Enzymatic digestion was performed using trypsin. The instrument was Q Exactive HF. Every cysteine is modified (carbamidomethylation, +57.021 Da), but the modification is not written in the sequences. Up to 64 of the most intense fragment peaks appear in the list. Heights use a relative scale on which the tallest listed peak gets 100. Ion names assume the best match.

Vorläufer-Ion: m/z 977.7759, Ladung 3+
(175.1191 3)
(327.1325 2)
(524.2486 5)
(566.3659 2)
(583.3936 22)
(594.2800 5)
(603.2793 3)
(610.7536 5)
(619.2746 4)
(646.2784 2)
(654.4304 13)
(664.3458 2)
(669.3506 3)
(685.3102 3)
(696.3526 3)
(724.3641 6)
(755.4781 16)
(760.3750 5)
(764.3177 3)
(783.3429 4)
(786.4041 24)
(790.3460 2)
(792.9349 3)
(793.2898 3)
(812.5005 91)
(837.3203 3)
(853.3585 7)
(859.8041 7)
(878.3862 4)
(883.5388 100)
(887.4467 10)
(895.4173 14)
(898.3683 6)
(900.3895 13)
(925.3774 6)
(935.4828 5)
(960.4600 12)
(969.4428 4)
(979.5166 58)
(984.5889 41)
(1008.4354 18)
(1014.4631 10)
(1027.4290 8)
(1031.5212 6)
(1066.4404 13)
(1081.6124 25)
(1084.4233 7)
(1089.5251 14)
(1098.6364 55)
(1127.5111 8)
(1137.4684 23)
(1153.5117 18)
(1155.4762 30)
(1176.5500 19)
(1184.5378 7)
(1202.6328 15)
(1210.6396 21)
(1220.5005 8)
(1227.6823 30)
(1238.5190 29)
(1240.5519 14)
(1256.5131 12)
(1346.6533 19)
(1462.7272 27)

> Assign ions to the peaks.
175.1191,y1
583.3936,y5
654.4304,y6
755.4781,y7
812.5005,y8
883.5388,y9
984.5889,y10
1098.6364,y11
1227.6823,y12
646.2784,b7
783.3429,b8
898.3683,b9
1027.4290,b10
1084.4233,b11
1155.4762,b12
1256.5131,b13
566.3659,y5-NH3
1081.6124,y11-NH3
1210.6396,y12-NH3
669.3506,y14-H2O²⁺
327.1325,b4-H2O
1066.4404,b11-H2O
1137.4684,b12-H2O
1238.5190,b13-H2O

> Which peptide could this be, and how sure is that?
1. ETGGPGFHDEGATCCGAENTAGTAPVVLR 0.99

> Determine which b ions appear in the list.
b7, b8, b9, b10, b11, b12 and b13.

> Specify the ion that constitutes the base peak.
The identity of the m/z 883.5388 peak is y9: the last 9 residues (AGTAPVVLR), charge 1+.

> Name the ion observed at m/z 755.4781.
The ion observed at m/z 755.4781 is y7. It represents the last 7 residues (TAPVVLR), charge 1+.

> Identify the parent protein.
Proline rich protein, putative (BN1205_048160, B9QG52, Toxoplasma gondii), residues 598 to 626.